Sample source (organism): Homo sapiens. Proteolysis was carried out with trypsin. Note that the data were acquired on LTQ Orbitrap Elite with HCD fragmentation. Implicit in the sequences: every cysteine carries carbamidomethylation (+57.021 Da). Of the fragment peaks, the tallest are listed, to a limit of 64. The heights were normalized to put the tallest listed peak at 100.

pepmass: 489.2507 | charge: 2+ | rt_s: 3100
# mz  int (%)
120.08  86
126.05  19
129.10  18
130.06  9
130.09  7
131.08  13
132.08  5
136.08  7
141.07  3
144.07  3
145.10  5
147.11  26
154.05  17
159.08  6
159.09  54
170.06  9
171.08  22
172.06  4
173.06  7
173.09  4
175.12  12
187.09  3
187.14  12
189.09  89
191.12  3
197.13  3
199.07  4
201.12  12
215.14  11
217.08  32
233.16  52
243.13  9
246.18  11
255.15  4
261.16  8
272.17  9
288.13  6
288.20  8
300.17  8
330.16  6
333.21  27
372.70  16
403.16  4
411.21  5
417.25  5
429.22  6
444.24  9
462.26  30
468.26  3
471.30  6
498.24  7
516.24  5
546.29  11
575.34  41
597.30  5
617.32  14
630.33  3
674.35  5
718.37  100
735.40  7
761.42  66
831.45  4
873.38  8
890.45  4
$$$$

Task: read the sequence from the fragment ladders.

Precursor record: m/z 489.2507 | charge 2+ | neutral mass 976.487 Da.

y-ion ladder, read starting at the C-terminus, from H2O plus a proton (19.018):
y1 147.11: +128.09 = K
y2 246.18: +99.07 = V
y3 333.21: +87.03 = S
y4 462.26: +129.05 = E
y5 575.34: +113.08 = L/I
y6 761.42: +186.08 = W
y7 890.45: +129.03 = E
The gap from the last y ion to the whole peptide (MH+) is 87.04, which corresponds to S

b series, reading in from the N-terminus, initial value a proton (1.007):
b2 217.08: +216.07 = a gap that could be D + T, or E + S
b3 403.16: +186.08 = W
b4 516.24: +113.08 = L/I

The match is SEWLESVK (calculated mass 976.487 Da). Caveat: nothing in these steps tells L from I.

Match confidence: confident
Fragment ions:
129.10 → y1-H2O+
130.09 → y1-NH3+
147.11 → y1+
159.09 → imm(W)
189.09 → a2+
199.07 → b2-H2O+
215.14 → internal LE-CO
217.08 → b2+
243.13 → internal LE
246.18 → y2+
272.17 → internal WL-CO
300.17 → internal WL
330.16 → internal LES
333.21 → y3+
372.70 → y6-NH3++
403.16 → b3+
444.24 → y4-H2O+
462.26 → y4+
498.24 → b4-H2O+
516.24 → b4+
575.34 → y5+
761.42 → y6+
890.45 → y7+